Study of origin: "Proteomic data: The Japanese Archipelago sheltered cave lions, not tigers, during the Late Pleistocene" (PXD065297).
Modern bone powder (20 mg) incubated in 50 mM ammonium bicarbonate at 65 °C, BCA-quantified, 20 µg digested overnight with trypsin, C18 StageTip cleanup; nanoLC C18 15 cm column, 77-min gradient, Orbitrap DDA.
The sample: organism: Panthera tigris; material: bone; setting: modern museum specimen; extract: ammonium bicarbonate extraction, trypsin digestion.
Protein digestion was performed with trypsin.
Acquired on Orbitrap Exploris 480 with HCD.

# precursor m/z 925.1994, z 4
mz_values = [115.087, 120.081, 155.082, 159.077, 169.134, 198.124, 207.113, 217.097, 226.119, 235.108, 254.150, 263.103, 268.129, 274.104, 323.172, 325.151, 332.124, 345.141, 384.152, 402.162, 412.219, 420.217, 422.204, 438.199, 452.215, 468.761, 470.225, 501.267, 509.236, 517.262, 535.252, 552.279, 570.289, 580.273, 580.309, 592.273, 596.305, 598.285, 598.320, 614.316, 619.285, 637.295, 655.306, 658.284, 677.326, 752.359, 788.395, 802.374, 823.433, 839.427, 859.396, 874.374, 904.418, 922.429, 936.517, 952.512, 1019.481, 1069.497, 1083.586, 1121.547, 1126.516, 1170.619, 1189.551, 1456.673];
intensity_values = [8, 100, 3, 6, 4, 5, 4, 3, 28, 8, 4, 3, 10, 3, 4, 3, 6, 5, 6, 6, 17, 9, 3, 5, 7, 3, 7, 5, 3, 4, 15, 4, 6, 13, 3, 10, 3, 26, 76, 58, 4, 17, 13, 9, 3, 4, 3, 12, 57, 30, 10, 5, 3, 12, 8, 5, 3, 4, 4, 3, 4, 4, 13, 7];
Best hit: TGDAGPVGPP[+15.9949]GPP[+15.9949]GPP[+15.9949]GPP[+15.9949]GPPSGGFDFSFLPQPPQEK
Chance of being right: 30%
Precursor neutral mass: 3696.768 Da
Fragment assignments:
501.267	y4
598.320	y5
823.433	y7
412.219	y7²⁺
936.517	y8
468.761	y8²⁺
1083.586	y9
1170.619	y10
1121.547	y21²⁺
159.077	b2
274.104	b3
345.141	b4
402.162	b5
598.285	b7
655.306	b8
752.359	b9
922.429	b11
1019.481	b12
1189.551	b14
1456.673	b17
580.309	y5-H2O
384.152	b5-H2O
580.273	b7-H2O
637.295	b8-H2O
904.418	b11-H2O
570.289	a7
155.082	GP internal
198.124	PQ-CO internal
207.113	FS-CO internal
217.097	FS-H2O internal
226.119	PQ internal
235.108	FS internal
254.150	GPV internal
263.103	FD internal
268.129	GPP[+15.9949] internal
323.172	PQP internal
325.151	GPP[+15.9949]G internal
438.199	P[+15.9949]GPP[+15.9949]G internal
452.215	PPQE internal
509.236	P[+15.9949]GPPSG internal
535.252	PP[+15.9949]GPP[+15.9949]G internal
677.326	PQPPQE internal
120.081	immonium F